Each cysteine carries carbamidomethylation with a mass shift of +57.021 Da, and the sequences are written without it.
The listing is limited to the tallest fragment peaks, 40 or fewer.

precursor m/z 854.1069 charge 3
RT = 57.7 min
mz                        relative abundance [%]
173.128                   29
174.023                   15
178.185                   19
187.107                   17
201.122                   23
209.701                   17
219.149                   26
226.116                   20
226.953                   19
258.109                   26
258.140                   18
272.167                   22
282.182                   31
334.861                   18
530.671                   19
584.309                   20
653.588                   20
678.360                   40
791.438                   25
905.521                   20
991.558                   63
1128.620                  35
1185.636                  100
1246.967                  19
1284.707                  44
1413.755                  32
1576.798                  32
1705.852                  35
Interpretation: VSLADAAQVEYEVGHSLLGSYVPR, 90%
Mods: none | Calculated mass: 2559.2969 Da | Error: +0.8 ppm | Bonds covered: 11 of 23 | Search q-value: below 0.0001 | From protein: Chromatin structure-remodeling complex protein RSC14 (LDB7, P38210) | Position in protein: 71-94
Marked peaks:
- y11, 1185.636
- y9, 991.558
- y12, 1284.707
- y6, 678.360
- y15, 1705.852
- y10, 1128.620
- y14, 1576.798
- y13, 1413.755
- b3-H2O, 282.182
- internal SL-CO, 173.128
- internal ADA, 258.109
- y7, 791.438
- internal SL, 201.122
- y2, 272.167
- y11-H2O++, 584.309
- b2, 187.107

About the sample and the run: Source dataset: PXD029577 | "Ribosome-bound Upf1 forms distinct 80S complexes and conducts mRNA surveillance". The sample originates from Saccharomyces cerevisiae. Experimental condition: method: Orbitrap Fusion Lumos, C-terminal FLAG tag dataset. Proteolysis was carried out with trypsin.